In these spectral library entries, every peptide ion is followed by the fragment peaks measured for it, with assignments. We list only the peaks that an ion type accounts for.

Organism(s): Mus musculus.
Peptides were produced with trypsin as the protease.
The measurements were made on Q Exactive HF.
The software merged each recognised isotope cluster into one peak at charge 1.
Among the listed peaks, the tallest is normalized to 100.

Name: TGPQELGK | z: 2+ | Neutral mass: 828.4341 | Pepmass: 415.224
# m/z,intensidad (%),asignación
147.11,6,y(1)
155.08,3,int(GP)
159.08,9,b(2)
186.12,2,y(2)-H2O
204.13,10,y(2)
226.12,7,int(PQ)
238.12,1,b(3)-H2O
283.14,2,int(GPQ)
317.22,5,y(3)
355.16,7,int(PQE)
412.18,2,int(GPQE)
428.25,3,y(4)-H2O
446.26,5,y(4)
468.25,3,int(PQEL)
525.27,3,int(PQELG)
556.31,1,y(5)-H2O
557.29,7,y(5)-NH3
574.32,12,y(5)
654.35,5,y(6)-NH3
671.37,100,y(6)
728.39,27,y(7)
829.44,3,precursor
Certainty: 0.99

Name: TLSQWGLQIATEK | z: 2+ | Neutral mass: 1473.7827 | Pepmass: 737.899
# m/z,intensidad (%),asignación
147.11,7,y(1)
159.09,6,imm. W
187.14,82,a(2)
198.09,4,int(SQ-H2O)
215.14,41,b(2)
216.10,28,int(SQ)
258.14,3,y(2)-H2O
276.16,8,y(2)
284.16,2,b(3)-H2O
299.17,2,int(GLQ)
302.17,6,b(3)
315.15,1,int(QW)
377.20,18,y(3)
412.22,7,b(4)-H2O
430.23,6,b(4)
448.24,28,y(4)
485.25,4,int(QWGL)
561.32,17,y(5)
616.31,7,b(5)
671.37,1,y(6)-H2O
672.36,5,y(6)-NH3
689.38,21,y(6)
768.41,2,b(7)-H2O
802.47,10,y(7)
859.49,100,y(8)
1028.54,6,y(9)-NH3
1045.57,91,y(9)
1155.61,18,y(10)-H2O
1156.60,6,y(10)-NH3
1173.62,8,y(10)
1243.62,2,y(11)-NH3
1260.66,61,y(11)
Certainty: 0.99

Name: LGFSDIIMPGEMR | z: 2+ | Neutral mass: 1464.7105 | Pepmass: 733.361
# m/z,intensidad (%),asignación
175.12,18,y(1)
520.24,12,b(5)
589.28,84,y(5)
720.32,63,y(6)
833.40,100,y(7)
1061.52,23,y(9)
1148.54,20,y(10)
Certainty: 0.99

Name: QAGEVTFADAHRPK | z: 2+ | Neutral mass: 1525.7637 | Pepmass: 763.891
# m/z,intensidad (%),asignación
172.11,15,a(2)
182.09,10,b(2)-H2O
200.10,21,b(2)
244.17,22,y(2)
368.16,15,b(4)-H2O
369.14,20,b(4)-NH3
386.17,21,b(4)
608.36,44,y(5)
794.43,36,y(7)
941.50,41,y(8)
1042.55,100,y(9)
1141.62,37,y(10)
Certainty: 0.99

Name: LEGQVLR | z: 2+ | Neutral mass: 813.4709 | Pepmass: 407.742
# m/z,intensidad (%),asignación
175.12,22,y(1)
215.14,40,a(2)
243.13,11,b(2)
285.16,6,int(GQV)
288.20,8,y(2)
387.27,5,y(3)
515.33,6,y(4)
572.35,100,y(5)
683.38,6,y(6)-H2O
701.40,31,y(6)
Certainty: 0.90
Lower-ranked matches: IEGQVIR (confidence 0.10)